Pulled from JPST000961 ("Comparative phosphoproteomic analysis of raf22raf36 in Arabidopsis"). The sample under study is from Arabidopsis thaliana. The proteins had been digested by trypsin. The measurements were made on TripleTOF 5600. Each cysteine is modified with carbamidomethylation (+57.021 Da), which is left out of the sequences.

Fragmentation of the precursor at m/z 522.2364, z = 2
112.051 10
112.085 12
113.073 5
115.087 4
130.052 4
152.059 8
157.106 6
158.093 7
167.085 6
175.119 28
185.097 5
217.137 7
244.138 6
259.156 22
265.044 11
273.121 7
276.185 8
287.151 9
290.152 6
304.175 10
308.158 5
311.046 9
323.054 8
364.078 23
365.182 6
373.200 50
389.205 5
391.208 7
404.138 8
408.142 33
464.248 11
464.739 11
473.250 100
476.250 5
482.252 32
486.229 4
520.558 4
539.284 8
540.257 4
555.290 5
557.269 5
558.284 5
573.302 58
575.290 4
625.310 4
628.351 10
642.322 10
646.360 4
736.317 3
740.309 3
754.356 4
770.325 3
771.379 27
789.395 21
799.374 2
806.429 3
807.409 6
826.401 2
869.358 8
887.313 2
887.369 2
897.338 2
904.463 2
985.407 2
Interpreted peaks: y1 = 175.119 | y2 = 290.152 | y4 = 476.250 | y5 = 573.302 | y5++ = 287.151 | y6 = 740.309 | y7 = 887.369 | b2 = 304.175 | b7 = 869.358 | y1-NH3 = 158.093 | y2-NH3 = 273.121 | y5-H2O = 555.290 | y6-H3PO4 = 642.322 | y7-H3PO4 = 789.395 | b3-H3PO4 = 373.200 | b6-H2O = 736.317 | b7-H3PO4 = 771.379 | a2 = 276.185 | precursor-H3PO4++ = 473.250
Possible sequences: {"RFS[Phospho]PSVDR": 0.99}
Modifications: phosphorylation on S3 | Molecular formula: C41H67N14O16P | Monoisotopic mass: 1042.4597 Da | Bond coverage: 6 of 7 | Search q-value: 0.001 | Measured neutral mass: 1042.458 Da